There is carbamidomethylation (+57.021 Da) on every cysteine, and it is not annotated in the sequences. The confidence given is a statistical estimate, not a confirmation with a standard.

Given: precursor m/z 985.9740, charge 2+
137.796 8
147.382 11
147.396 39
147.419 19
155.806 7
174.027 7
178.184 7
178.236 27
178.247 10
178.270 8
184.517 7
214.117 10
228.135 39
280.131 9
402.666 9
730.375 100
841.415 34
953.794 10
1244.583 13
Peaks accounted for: y7 at 730.375 | b2 +IN at 228.135 | y8-NH3 at 841.415 | int. NV at 214.117
Likeliest peptide: INVSNAEGNDVQPSDNVAK, 60% or something else, 40%
Precursor neutral mass: 1969.933 Da

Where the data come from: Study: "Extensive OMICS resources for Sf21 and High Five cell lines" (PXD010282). Organisms in this study: Spodoptera frugiperda and Trichoplusia ni. Sample conditions: strain: High Five; material: cells; extract: tryptic peptides, high pH reversed-phase prefractionated; method: MaxQuant Andromeda peak list, HCD FTMS. Proteolysis: trypsin. Multiply charged fragments may be listed at their singly charged m/z, since the data were charge-deconvoluted.